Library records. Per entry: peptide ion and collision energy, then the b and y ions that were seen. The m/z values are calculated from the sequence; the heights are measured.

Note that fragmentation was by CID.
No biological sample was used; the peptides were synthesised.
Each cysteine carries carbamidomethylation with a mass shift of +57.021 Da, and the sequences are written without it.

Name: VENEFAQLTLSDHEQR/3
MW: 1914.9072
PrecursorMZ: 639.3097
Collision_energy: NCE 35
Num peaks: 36
229.118 7 b2
285.143 1 y4 2+
303.178 1 y2
342.657 1 y5 2+
343.161 1 b3
386.173 1 y6 2+
432.220 1 y3
442.715 1 y7 2+
472.204 3 b4
493.239 2 y8 2+
549.781 3 y9 2+
569.279 1 y4
613.810 5 y10 2+
619.272 2 b5
649.328 10 y11 2+
684.306 1 y5
690.309 1 b6
722.863 24 y12 2+
742.854 1 b13 2+
771.338 2 y6
787.384 8 y13 2+
807.376 1 b14 2+
818.368 1 b7
844.405 100 y14 2+
871.405 1 b15 2+
884.422 1 y7
908.927 11 y15 2+
931.452 1 b8
985.470 1 y8
1032.500 1 b9
1098.554 1 y9
1145.584 1 b10
1226.612 1 y10
1297.650 1 y11
1347.643 1 b12
1444.718 1 y12

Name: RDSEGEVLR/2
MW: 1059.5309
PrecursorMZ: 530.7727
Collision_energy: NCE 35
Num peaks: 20
175.119 38 y1
272.135 28 b2
273.119 3 b5 2+
287.171 3 y5 2+
288.203 4 y2
337.641 3 b6 2+
359.167 7 b3
387.175 43 b7 2+
387.271 43 y3
395.209 2 y7 2+
452.722 7 y8 2+
488.210 100 b4
545.231 7 b5
573.336 46 y5
674.274 60 b6
702.378 12 y6
773.342 49 b7
789.410 45 y7
886.427 77 b8
904.437 27 y8

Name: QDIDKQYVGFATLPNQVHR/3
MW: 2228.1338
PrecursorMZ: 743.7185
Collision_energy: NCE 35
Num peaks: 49
244.093 2 b2
270.156 1 y4 2+
300.653 1 b5 2+
312.178 5 y2
327.178 1 y5 2+
357.177 2 b3
364.682 1 b6 2+
375.704 15 y6 2+
411.246 3 y3
432.246 5 y7 2+
446.214 1 b7 2+
472.204 4 b4
482.770 7 y8 2+
495.748 3 b8 2+
518.288 6 y9 2+
524.259 2 b9 2+
539.305 4 y4
591.823 3 y10 2+
597.793 6 b10 2+
600.299 4 b5
620.333 10 y11 2+
633.312 8 b11 2+
653.348 7 y5
669.867 8 y12 2+
683.836 12 b12 2+
728.357 9 b6
740.378 1 b13 2+
750.401 100 y6
751.399 42 y13 2+
788.904 1 b14 2+
815.428 7 y14 2+
845.925 3 b15 2+
863.485 12 y7
879.476 5 y15 2+
891.421 3 b7
909.955 3 b16 2+
959.489 2 b17 2+
964.532 19 y8
990.489 7 b8
1035.569 6 y9
1047.510 2 b9
1051.045 1 y18 2+
1182.638 1 y10
1194.579 1 b10
1239.659 4 y11
1265.616 1 b11
1338.728 1 y12
1366.664 1 b12
1479.748 2 b13

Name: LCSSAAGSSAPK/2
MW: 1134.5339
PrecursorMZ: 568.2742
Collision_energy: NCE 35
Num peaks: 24
244.166 7 y2
274.122 28 b2
309.166 1 y7 2+
315.203 3 y3
344.685 1 y8 2+
361.154 5 b3
388.201 1 y9 2+
402.235 3 y4
448.186 2 b4
489.267 3 y5
511.732 16 y11 2+
519.223 6 b5
546.288 24 y6
590.260 4 b6
617.325 28 y7
647.282 1 b7
688.362 12 y8
734.314 1 b8
775.394 18 y9
821.346 1 b9
862.427 100 y10
892.383 4 b10
989.436 1 b11
1022.457 2 y11

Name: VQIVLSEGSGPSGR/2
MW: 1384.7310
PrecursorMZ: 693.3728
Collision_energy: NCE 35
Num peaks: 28
228.134 23 b2
232.140 5 y2
309.154 1 y7 2+
319.172 1 y3
341.218 32 b3
416.225 33 y4
417.191 9 y9 2+
440.287 26 b4
473.247 71 y5
523.267 3 y11 2+
553.371 41 b5
560.279 26 y6
579.809 10 y12 2+
617.300 74 y7
640.403 31 b6
643.839 19 y13 2+
746.343 45 y8
769.445 40 b7
826.467 46 b8
833.375 100 y9
913.499 38 b9
946.459 65 y10
970.520 21 b10
1045.527 50 y11
1067.573 2 b11
1154.605 7 b12
1158.611 33 y12
1211.627 4 b13

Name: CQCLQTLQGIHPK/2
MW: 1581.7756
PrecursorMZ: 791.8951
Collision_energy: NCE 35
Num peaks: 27
244.166 35 y2
289.096 23 b2
340.198 3 y6 2+
381.224 61 y3
447.264 3 y8 2+
449.127 34 b3
494.309 6 y4
511.293 1 y9 2+
551.330 76 y5
562.211 31 b4
647.850 46 y11 2+
670.316 5 b11 2+
679.389 69 y6
690.270 36 b5
711.880 4 y12 2+
718.842 12 b12 2+
893.520 100 y8
904.402 16 b7
1021.579 64 y9
1032.460 21 b8
1089.482 7 b9
1134.663 38 y10
1202.566 42 b10
1294.694 48 y11
1339.625 85 b11
1422.752 2 y12
1436.677 2 b12

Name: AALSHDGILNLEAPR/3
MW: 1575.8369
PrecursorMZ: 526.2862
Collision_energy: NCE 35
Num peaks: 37
172.108 1 y3 2+
175.119 2 y1
236.629 1 y4 2+
256.166 1 b3
272.172 9 y2
293.171 7 y5 2+
298.145 2 b6 2+
343.198 53 b4
343.209 53 y3
350.193 14 y6 2+
383.198 7 b8 2+
406.735 20 y7 2+
439.740 20 b9 2+
463.277 3 y8 2+
472.251 100 y4
480.257 4 b5
496.762 50 b10 2+
549.301 1 y10 2+
553.304 52 b11 2+
585.336 29 y5
595.283 9 b6
617.825 41 b12 2+
617.831 41 y11 2+
652.305 7 b7
653.344 13 b13 2+
661.347 6 y12 2+
699.378 30 y6
701.870 2 b14 2+
717.889 20 y13 2+
753.407 2 y14 2+
765.389 32 b8
812.462 3 y7
878.473 19 b9
925.547 1 y8
982.568 1 y9
992.516 15 b10
1105.600 1 b11

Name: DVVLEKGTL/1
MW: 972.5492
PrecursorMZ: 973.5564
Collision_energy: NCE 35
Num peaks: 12
290.171 1 y3
314.171 51 b3
418.266 85 y4
427.255 52 b4
547.309 40 y5
556.298 100 b5
660.393 43 y6
684.393 15 b6
741.414 50 b7
759.461 14 y7
842.462 68 b8
858.529 23 y8

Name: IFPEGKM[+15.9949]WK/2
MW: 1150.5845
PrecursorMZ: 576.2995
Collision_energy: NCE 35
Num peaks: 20
261.160 5 b2
333.176 1 y5 2+
333.192 1 y2
336.689 1 b6 2+
358.213 1 b3
410.207 1 b7 2+
446.223 100 y7 2+
480.228 1 y3
487.255 1 b4
503.247 1 b8 2+
519.758 9 y8 2+
544.277 10 b5
608.323 1 y4
665.344 3 y5
672.372 1 b6
794.387 1 y6
819.407 1 b7
891.439 29 y7
1005.486 1 b8
1038.508 1 y8

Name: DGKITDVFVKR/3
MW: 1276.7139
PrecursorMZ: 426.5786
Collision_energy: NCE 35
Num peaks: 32
151.079 1 b3 2+
152.111 1 y2 2+
173.056 1 b2
175.119 3 y1
201.645 1 y3 2+
207.621 1 b4 2+
258.145 1 b5 2+
275.179 11 y4 2+
301.151 2 b3
303.214 7 y2
315.658 1 b6 2+
324.713 100 y5 2+
365.193 1 b7 2+
382.227 4 y6 2+
402.282 20 y3
414.235 3 b4
432.751 8 y7 2+
438.727 1 b8 2+
489.293 21 y8 2+
515.282 4 b5
549.351 15 y4
552.308 1 b10 2+
553.340 2 y9 2+
581.851 1 y10 2+
630.309 31 b6
648.419 1 y5
729.378 5 b7
763.446 2 y6
864.494 1 y7
876.446 1 b8
975.515 1 b9
977.578 1 y8

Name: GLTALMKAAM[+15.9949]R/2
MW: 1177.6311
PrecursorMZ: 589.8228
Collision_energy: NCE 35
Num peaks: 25
171.113 1 b2
175.119 3 y1
272.160 13 b3
296.665 2 y5 2+
322.154 6 y2
343.198 17 b4
358.212 1 b7 2+
362.186 4 y6 2+
393.191 26 y3
418.728 12 y7 2+
429.249 4 b9 2+
454.246 29 y8 2+
456.282 34 b5
464.229 66 y4
504.770 50 y9 2+
561.312 11 y10 2+
592.324 3 y5
715.417 3 b7
723.364 100 y6
786.454 20 b8
836.448 39 y7
857.491 7 b9
907.485 15 y8
1004.527 6 b10
1008.533 10 y9

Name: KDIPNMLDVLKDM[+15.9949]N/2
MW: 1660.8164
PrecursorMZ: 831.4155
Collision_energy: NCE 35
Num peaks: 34
244.129 9 b2
280.096 9 y2
357.213 51 b3
395.123 16 y3
406.720 1 b7 2+
454.266 4 b4
464.234 2 b8 2+
482.244 2 y8 2+
523.218 54 y4
568.309 9 b5
570.310 7 b10 2+
634.358 8 b11 2+
636.302 46 y5
653.312 31 y11 2+
691.871 34 b12 2+
699.349 35 b6
709.855 38 y12 2+
735.371 71 y6
765.389 74 b13 2+
767.368 19 y13 2+
812.433 47 b7
850.398 39 y7
927.460 87 b8
963.482 33 y8
1026.529 52 b9
1094.522 19 y9
1139.613 76 b10
1208.565 11 y10
1267.708 40 b11
1305.618 100 y11
1382.735 30 b12
1418.702 18 y12
1529.770 1 b13
1533.729 11 y13